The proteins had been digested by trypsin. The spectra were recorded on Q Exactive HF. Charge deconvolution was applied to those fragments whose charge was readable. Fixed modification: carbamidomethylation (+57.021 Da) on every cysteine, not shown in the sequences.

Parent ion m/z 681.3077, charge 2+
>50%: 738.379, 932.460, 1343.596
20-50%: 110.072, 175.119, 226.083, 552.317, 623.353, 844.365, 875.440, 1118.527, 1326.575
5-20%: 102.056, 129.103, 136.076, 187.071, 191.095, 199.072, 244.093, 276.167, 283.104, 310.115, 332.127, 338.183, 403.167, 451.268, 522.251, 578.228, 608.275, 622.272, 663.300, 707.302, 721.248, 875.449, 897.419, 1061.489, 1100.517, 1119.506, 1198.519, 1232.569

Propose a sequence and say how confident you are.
{"ENGEGHDATLYR": "99%"}

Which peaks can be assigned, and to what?
y1 (175.119); y2 (338.183); y3 (451.268); y4 (552.317); y5 (623.353); y6 (738.379); y7 (875.440); y8 (932.460); y10 (1118.527); y11 (1232.569); b2 (244.093); y9-H2O^2 (522.251); y10-H2O (1100.517); y11-NH3^2 (608.275); b2-H2O (226.083); b3-H2O (283.104); a1 (102.056); GE internal (187.071); GHD internal (310.115); H immonium (110.072); Y immonium (136.076)

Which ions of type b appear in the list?
b2.